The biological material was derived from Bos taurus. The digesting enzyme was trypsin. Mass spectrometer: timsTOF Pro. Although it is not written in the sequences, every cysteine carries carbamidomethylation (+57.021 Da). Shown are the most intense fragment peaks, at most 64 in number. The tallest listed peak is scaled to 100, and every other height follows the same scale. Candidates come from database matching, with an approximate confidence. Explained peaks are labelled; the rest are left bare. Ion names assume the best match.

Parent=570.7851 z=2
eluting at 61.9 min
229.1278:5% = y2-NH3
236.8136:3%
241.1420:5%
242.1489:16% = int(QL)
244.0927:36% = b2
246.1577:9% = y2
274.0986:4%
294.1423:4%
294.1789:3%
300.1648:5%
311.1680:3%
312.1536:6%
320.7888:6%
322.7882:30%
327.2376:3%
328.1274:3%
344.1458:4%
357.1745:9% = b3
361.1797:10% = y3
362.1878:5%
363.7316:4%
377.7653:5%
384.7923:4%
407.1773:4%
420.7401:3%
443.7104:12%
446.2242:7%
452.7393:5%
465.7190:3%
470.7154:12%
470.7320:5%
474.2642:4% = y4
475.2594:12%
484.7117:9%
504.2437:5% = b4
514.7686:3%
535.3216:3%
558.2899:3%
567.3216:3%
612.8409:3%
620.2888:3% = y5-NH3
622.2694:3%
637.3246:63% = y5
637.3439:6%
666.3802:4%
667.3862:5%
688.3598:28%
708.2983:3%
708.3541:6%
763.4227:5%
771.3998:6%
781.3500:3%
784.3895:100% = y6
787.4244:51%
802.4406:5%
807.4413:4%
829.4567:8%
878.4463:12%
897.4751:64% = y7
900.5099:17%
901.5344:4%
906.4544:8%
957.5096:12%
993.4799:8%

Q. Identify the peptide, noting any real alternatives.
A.
- DQLFYLDAR	0.99

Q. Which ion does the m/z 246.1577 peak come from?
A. m/z 246.1577 is due to y2, that is, the last 2 residues (AR), charge 1+.

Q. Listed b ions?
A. b2, b3 and b4.